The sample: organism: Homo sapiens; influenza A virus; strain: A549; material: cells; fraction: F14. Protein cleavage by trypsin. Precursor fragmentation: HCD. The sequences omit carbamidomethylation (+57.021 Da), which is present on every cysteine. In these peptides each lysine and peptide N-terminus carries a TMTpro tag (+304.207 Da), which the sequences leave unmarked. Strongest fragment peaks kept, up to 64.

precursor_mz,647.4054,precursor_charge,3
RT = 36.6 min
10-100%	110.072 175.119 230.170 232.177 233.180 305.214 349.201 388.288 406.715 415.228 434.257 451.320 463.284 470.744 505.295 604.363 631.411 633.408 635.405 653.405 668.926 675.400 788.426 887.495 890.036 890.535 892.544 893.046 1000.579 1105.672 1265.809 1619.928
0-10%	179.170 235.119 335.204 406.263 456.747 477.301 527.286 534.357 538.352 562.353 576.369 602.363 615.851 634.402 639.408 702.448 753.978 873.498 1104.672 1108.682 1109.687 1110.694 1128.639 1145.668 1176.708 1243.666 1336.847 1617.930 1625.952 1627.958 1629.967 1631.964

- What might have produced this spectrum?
  1. EAVAPTKPSK | very strong

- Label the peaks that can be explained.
  305.214 intact tag, 406.263 a1+, 434.257 b1+, 451.320 y1+, 477.301 a2+, 505.295 b2+, 534.357 y4++, 538.352 y2+, 576.369 a3+, 604.363 b3+, 631.411 int. PTK, 633.408 y6++, 635.405 y3+, 653.405 b7++, 668.926 y7++, 675.400 b4+, 702.448 int. APTK, 753.978 y9++, 873.498 b6+, 1265.809 y6+, 1336.847 y7+

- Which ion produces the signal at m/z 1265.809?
  The annotation at m/z 1265.809 is y6+, which stands for the last 6 residues (PTKPSK), charge 1+.

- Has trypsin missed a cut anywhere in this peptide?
  None were missed.